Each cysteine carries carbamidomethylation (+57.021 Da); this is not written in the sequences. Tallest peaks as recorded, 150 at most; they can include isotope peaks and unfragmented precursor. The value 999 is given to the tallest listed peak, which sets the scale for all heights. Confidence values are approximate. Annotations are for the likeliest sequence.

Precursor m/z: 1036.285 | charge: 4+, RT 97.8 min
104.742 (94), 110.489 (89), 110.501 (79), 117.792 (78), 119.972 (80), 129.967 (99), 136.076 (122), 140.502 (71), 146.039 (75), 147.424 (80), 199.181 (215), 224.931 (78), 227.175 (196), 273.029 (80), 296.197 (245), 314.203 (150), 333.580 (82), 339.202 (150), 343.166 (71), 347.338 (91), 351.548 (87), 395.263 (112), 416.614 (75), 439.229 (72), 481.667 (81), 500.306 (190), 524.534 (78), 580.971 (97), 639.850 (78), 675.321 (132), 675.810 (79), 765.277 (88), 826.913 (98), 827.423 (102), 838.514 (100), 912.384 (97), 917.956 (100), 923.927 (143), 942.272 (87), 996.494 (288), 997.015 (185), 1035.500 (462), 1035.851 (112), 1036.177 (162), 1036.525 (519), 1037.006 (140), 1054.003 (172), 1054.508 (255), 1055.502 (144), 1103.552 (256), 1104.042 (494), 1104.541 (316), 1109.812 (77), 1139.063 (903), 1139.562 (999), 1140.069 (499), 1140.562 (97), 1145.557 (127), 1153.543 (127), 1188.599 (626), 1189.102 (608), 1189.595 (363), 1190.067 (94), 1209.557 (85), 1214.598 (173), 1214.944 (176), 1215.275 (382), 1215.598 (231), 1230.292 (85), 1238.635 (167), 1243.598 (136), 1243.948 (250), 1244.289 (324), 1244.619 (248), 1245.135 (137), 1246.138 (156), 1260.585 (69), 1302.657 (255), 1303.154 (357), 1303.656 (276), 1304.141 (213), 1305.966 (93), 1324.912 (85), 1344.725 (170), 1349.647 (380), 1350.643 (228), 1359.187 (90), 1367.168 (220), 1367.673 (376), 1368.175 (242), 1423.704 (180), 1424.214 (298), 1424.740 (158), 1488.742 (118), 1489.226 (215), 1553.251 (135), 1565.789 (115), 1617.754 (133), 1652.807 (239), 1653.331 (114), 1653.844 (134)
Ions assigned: 1349.647 = y12+ | 675.321 = y12++ | 996.494 = y17++ | 1054.003 = y18++ +D | 1103.552 = y19++ +V | 1139.063 = y20++ +A | 1188.599 = y21++ +V | 1302.657 = y23++ +DL | 1367.168 = y24++ +E | 1423.704 = y25++ +L | 1214.598 = y32+++ | 1243.598 = y33+++ +S | 227.175 = b2+ +IL | 314.203 = b3+ +S | 500.306 = b5+ +VS | 838.514 = b8+ +PIQ | 1652.807 = b15+ | 439.229 = y3-H2O+ | 296.197 = b3-H2O+ | 395.263 = b4-H2O+ | 199.181 = a2+ | 339.202 = internal-PIQ | 136.076 = Imm-Y | 1054.508 = y18++ isotope | 1139.562 = y20++ isotope | 1140.069 = y20++ 2nd isotope | 1140.562 = y20++ 3rd isotope | 1189.102 = y21++ isotope | 1189.595 = y21++ 2nd isotope | 1303.154 = y23++ isotope | 1303.656 = y23++ 2nd isotope | 1350.643 = y12+ isotope | 1367.673 = y24++ isotope | 1368.175 = y24++ 2nd isotope | 1424.214 = y25++ isotope
Likeliest peptide: ILSVSPIQAEQELEDLVAVDLQWSKPTSENLGHGYFK via the M+1 peak
ID confidence: 90%
Runners-up: -
Share of listed intensity explained: 52% | Bond coverage: 15 of 36 | Taxon: Homo sapiens | Measured neutral mass: 4141.111 Da (M+1 peak) | Order not fixed by the main ion series: P6-Q8, A9-E12, L21-K25, P26-K37

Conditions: Taxon: Homo sapiens. The protein sample was treated with trypsin for digestion. Fragmentation by HCD.